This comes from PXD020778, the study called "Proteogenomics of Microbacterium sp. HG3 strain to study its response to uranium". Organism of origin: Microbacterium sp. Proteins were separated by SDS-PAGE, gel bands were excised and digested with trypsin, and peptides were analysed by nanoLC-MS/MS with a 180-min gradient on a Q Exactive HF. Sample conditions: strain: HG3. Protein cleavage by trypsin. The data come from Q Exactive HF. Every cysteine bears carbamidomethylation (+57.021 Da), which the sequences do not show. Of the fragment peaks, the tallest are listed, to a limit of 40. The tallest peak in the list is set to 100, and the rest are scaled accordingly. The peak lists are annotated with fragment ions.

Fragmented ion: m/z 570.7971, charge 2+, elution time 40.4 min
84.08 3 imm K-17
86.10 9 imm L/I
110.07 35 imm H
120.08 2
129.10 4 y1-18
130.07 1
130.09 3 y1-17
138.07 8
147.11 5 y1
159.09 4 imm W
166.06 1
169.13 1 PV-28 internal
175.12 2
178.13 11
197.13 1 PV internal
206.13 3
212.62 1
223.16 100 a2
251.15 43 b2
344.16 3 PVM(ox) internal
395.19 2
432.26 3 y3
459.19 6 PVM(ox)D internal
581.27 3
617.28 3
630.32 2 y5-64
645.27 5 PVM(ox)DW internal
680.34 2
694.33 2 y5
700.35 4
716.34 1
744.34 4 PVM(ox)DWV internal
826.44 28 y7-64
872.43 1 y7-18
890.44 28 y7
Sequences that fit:
1. HIPVM(ox)DWVK, probability 0.99
Formula: C53H81N13O13S | Calculated mass: 1139.5798 Da | Precursor neutral mass: 1139.580 Da